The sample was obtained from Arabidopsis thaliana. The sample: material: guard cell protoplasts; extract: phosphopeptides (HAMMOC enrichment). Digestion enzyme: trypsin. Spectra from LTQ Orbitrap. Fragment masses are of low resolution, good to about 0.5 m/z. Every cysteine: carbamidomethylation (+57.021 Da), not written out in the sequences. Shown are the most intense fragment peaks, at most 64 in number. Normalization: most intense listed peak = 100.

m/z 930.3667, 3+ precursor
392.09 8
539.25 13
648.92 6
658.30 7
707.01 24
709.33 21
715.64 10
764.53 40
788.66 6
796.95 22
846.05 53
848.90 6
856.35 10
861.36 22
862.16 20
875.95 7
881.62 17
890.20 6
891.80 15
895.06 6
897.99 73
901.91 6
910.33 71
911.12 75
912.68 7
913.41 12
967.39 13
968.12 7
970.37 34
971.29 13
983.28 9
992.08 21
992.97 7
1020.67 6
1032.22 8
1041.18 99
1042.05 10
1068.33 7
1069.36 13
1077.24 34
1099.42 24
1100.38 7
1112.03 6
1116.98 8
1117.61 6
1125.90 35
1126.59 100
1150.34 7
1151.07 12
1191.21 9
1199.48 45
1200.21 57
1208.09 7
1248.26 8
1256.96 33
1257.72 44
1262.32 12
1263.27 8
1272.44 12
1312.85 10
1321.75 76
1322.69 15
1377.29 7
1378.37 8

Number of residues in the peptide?
It has 23 residues.

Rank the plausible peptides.
#1 VEEKKEES[Phospho]DEEDYEGGFGLFDEE, 0.99

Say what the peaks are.
1041.18  b17^2+
1321.75  b22^2+
897.99  p-H3PO4^3+
910.33  b14^2+
846.05  b13^2+
1199.48  b20^2+
764.53  b12^2+
1125.90  b19^2+
1077.24  b19-H3PO4^2+
970.37  y9
1256.96  b21^2+
1099.42  y10
707.01  b11^2+
796.95  b13-H3PO4^2+
861.36  b14-H3PO4^2+
709.33  y6
992.08  b17-H3PO4^2+
881.62  b22^3+
539.25  y4
971.29  y9 iso1
1069.36  b18^2+
967.39  b16^2+
1262.32  y11
913.41  y8
856.35  y7
715.64  b12-H3PO4^2+
1263.27  y11 iso1
392.09  y3
1116.98  b19-H2O^2+
1100.38  y10 iso1
1150.34  b20-H3PO4^2+
890.20  b15-H3PO4^2+
1020.67  b18-H3PO4^2+

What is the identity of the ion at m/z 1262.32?
At m/z 1262.32: y11, corresponding to the last 11 residues (YEGGFGLFDEE), charge 1+.

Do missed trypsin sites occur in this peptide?
2 in total, after K4 and K5.

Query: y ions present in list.
y3, y4, y6, y7, y8, y9, y10 and y11.

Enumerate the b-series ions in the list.
b11, b12, b13, b14, b16, b17, b18, b19, b20, b21 and b22.